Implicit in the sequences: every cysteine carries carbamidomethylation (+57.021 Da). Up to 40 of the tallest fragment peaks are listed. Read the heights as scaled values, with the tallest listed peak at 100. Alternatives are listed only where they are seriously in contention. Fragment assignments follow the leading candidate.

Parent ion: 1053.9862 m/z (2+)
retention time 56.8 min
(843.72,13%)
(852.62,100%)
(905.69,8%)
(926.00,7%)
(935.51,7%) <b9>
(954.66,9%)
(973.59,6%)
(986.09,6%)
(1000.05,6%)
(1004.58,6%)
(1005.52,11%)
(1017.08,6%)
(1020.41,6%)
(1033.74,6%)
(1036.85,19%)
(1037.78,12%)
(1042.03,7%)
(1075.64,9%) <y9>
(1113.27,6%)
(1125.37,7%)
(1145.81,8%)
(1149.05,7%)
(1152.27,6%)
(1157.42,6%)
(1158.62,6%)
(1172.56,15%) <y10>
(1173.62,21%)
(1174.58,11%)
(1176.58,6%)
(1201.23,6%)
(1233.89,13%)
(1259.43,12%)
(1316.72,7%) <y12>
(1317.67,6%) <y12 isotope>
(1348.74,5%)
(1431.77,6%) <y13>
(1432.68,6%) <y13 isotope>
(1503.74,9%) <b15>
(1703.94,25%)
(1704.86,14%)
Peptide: YAALWADGSPAADDVGWWR
Match confidence: 0.90
Mods: none
Molecular formula: C98H131N25O28
Calculated monoisotopic mass: 2105.9595 Da
Precursor error: -0.8 ppm
Bond coverage: 5 of 18
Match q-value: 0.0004
Protein: Glycosyl transferase CAP10 domain-containing protein (CHLRE_08g380650v5, A0A2K3DI04)
Position in protein: 135-153
Measured neutral mass: 2105.958 Da

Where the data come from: The origin of the sample is Chlamydomonas reinhardtii. Recorded for this sample: run type: fraction series; material: whole cells; fraction: 50. Proteolysis was carried out with trypsin. Fragmentation used: CID. Expect fragment mass errors of up to 0.5 m/z.